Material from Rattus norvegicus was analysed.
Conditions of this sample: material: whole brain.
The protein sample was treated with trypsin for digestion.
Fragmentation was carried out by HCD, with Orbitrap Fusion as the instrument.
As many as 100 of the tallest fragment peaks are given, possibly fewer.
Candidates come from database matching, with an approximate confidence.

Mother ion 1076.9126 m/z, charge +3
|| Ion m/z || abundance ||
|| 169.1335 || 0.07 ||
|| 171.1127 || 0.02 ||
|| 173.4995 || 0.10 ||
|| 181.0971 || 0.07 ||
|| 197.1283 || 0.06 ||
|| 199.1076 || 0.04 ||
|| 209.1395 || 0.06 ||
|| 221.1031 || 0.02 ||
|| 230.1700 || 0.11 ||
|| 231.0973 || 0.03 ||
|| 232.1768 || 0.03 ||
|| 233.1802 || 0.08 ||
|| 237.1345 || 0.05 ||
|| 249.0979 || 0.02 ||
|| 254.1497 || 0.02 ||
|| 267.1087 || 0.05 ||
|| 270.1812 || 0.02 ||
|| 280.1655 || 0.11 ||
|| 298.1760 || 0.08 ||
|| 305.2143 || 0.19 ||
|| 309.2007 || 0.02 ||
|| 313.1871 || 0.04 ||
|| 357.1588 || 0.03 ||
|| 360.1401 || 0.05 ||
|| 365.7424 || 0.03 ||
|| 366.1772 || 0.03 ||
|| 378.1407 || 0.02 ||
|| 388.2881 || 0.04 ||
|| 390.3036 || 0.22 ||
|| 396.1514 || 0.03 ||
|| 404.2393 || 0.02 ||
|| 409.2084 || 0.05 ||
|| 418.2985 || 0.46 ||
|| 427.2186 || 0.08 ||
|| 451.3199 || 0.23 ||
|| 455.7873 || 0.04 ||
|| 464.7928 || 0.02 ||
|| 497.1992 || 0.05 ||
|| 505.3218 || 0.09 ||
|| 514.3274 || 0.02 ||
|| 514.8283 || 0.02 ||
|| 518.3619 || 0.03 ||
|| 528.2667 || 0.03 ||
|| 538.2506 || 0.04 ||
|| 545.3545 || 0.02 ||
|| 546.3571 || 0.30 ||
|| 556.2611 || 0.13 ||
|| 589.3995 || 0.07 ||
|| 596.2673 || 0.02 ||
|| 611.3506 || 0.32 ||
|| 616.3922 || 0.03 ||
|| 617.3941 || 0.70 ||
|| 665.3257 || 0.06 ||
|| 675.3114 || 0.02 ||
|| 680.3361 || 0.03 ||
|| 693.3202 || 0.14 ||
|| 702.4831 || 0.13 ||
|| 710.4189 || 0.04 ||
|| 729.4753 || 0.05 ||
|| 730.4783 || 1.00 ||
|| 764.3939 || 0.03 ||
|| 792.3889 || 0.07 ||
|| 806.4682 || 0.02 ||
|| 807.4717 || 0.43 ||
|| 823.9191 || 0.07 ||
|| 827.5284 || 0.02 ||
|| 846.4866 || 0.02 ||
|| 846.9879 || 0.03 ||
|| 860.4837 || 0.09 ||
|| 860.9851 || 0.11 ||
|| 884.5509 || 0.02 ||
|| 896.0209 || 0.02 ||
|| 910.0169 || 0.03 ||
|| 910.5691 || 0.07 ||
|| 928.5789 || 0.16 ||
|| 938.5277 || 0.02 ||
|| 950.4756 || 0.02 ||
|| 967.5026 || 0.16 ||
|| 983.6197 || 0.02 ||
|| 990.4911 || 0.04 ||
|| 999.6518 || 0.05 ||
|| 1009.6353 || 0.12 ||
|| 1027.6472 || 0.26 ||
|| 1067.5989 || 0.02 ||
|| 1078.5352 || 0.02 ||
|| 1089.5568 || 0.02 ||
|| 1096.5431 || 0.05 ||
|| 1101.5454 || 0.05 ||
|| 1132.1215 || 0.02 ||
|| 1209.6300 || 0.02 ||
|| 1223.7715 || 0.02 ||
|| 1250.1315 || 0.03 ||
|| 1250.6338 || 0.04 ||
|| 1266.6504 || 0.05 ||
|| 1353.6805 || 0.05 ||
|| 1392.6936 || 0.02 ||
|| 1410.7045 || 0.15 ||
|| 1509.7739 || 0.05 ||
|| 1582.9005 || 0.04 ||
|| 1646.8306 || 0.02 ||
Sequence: (tmtpro)-IQALPTVPVTEEHVGSGLEC(cam)PVC(cam)K(tmtpro)
Certainty: 0.99
Lower-ranked matches: -
Mods: a TMTpro tag on the N-terminus, carbamidomethylation on C20, carbamidomethylation on C23 and a TMTpro tag on K24; Share of listed intensity explained: 84%; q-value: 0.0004; Source protein: RING-type E3 ubiquitin transferase (Rnf126, A0ABZ3NNE8); Position in protein: 212-235; Species: Rattus norvegicus; Order not shown by the fragments: P8-V9, T10-E12
Marked peaks:
internal-VP-CO: 169.1335
internal-GL: 171.1127
internal-PT-H2O: 181.0971
internal-VP: 197.1283
internal-PT: 199.1076
internal-HV-CO: 209.1395
internal-TE: 231.0973
internal-HV: 237.1345
internal-EH-H2O: 249.0979
internal-EH: 267.1087
internal-PTV-H2O: 280.1655
internal-PTV: 298.1760
tag ion: 305.2143
internal-QAL: 313.1871
internal-C(cam)PV: 357.1588
internal-TEE: 360.1401
internal-EHV: 366.1772
internal-EEH-H2O: 378.1407
a1+: 390.3036
internal-EEH: 396.1514
y4++: 404.2393
b1+: 418.2985
internal-PVTE: 427.2186
y1+: 451.3199
internal-TEEH: 497.1992
a2+: 518.3619
b2+: 546.3571
internal-PVTEE: 556.2611
a3+: 589.3995
y2+: 611.3506
b3+: 617.3941
internal-PVTEEH: 693.3202
a4+: 702.4831
y3+: 710.4189
b4+: 730.4783
y4+: 807.4717
y12++: 823.9191
b5+: 827.5284
b13++: 860.4837
b13++ M+1: 860.9851
b14++: 910.0169
b6-H2O+: 910.5691
b6+: 928.5789
b15++: 938.5277
y5-NH3+: 950.4756
y5+: 967.5026
a7+: 999.6518
b7-H2O+: 1009.6353
b7+: 1027.6472
y6-H2O+: 1078.5352
y6+: 1096.5431
y17++: 1101.5454
y7+: 1209.6300
b9+: 1223.7715
y20++: 1250.1315
y20++ M+1: 1250.6338
y8+: 1266.6504
y9+: 1353.6805
y10-H2O+: 1392.6936
y10+: 1410.7045
y11+: 1509.7739
b12+: 1582.9005
y12+: 1646.8306